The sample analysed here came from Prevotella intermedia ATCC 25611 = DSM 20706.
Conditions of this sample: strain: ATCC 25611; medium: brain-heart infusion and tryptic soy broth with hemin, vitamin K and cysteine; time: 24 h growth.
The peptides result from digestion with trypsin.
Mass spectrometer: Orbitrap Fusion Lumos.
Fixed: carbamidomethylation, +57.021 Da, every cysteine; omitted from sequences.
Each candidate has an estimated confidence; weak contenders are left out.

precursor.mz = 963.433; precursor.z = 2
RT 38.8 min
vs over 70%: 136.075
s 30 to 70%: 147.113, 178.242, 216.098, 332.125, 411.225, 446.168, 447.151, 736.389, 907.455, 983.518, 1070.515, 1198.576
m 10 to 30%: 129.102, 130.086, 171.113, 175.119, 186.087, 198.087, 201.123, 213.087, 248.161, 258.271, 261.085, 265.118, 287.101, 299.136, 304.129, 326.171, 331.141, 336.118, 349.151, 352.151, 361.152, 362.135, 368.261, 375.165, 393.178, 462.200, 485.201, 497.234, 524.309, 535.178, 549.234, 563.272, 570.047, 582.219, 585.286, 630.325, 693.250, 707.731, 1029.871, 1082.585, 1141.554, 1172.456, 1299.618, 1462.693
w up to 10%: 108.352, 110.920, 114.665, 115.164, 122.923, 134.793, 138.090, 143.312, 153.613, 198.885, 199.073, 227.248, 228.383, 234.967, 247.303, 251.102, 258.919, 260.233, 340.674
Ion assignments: no assignments
Match: no reliable match